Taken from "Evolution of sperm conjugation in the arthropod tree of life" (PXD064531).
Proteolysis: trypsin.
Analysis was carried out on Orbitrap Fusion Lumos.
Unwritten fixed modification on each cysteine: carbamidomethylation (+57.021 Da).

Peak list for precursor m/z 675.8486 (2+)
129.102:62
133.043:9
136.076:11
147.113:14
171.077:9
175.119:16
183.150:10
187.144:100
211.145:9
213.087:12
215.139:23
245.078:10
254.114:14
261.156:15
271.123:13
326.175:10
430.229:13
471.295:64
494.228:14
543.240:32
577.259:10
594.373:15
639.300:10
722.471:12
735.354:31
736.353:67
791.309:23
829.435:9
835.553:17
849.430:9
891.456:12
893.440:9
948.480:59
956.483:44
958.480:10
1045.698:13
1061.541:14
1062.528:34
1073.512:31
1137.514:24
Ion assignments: {"147.113": "y1", "261.156": "y2", "471.295": "y4", "891.456": "y7", "948.480": "y8", "129.102": "y1-H2O", "171.077": "b2-H2O", "1073.512": "b10-NH3", "136.076": "imm(Y)"}
Likeliest peptide: TSTIGYQEPLNK, 90%
Chemical formula: C59H95N15O21
Monoisotopic mass: 1349.6827 Da
Mass error: -0.0 ppm
Matched intensity: 30%
Stretches of unproven order: T1-I4, Y6-E8, P9-L10